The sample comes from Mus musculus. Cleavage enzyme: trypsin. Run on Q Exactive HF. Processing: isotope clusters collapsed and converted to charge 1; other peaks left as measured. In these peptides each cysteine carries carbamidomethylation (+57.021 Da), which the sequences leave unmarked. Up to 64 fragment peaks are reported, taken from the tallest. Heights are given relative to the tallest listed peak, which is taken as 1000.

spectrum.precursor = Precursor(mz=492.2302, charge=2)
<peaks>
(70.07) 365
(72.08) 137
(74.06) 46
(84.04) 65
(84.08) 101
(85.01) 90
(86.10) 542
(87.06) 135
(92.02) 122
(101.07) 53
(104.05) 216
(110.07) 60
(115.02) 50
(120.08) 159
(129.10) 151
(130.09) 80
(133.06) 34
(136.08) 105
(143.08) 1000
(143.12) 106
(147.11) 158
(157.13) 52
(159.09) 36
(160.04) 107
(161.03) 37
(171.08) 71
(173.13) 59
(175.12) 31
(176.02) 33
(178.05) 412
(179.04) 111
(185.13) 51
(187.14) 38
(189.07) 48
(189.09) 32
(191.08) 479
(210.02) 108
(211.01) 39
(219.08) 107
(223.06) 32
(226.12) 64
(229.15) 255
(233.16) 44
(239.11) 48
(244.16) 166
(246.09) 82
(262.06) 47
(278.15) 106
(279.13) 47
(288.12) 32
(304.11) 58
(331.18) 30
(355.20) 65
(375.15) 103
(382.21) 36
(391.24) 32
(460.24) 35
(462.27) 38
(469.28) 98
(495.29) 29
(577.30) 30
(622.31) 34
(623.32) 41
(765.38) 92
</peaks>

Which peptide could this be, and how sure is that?
SMSTDALMK, 99%

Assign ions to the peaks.
74.06 [T immonium], 84.08 [K-NH3 immonium], 86.10 [L/I immonium], 104.05 [M immonium], 129.10 [y1-H2O], 130.09 [y1-NH3], 147.11 [y1], 191.08 [a2], 219.08 [b2], 278.15 [y2], 288.12 [int TDA], 304.11 [int STD], 375.15 [int STDA], 391.24 [y3], 462.27 [y4], 577.30 [y5], 765.38 [y7]